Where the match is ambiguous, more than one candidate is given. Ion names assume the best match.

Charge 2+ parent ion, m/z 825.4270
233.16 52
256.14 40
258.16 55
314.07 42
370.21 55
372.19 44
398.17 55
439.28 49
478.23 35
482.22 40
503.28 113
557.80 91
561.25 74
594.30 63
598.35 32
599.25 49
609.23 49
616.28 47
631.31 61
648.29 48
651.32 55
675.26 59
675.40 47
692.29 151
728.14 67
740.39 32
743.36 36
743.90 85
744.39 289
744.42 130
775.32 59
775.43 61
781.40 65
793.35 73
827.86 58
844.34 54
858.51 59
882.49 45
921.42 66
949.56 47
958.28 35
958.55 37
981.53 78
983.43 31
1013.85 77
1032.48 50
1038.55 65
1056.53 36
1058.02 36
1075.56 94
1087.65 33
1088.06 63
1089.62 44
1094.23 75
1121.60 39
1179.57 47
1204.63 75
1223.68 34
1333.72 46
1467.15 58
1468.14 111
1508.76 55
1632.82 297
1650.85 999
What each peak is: 503.28 is y4, 744.42 is y7, 958.55 is y9, 1089.62 is y10, 743.90 is y13++, 561.25 is b4, 692.29 is b5, 793.35 is b6, 598.35 is y5-H2O, 675.26 is b5-NH3, 775.32 is b6-H2O
Candidate peptides: {"YPWNMTLGAIQDLK": "90%"}
Modifications: none
Error: +6.7 ppm
Intensity explained: 17%
Bonds covered: 6 of 13
Protein: beta-N-acetylhexosaminidase (SAMN05444388_102381, A0A1M5J4G6)
Location: 135-148
Protein's organism: Flavobacterium johnsoniae
Measured neutral mass: 1648.839 Da
Stretches of unproven order: P2-N4, G8-I10, Q11-K14

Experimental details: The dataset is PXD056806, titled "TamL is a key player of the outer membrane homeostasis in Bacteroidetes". Sample from Flavobacterium johnsoniae. Sample details: medium: CYE medium. The protease here was trypsin. Measured on timsTOF Pro.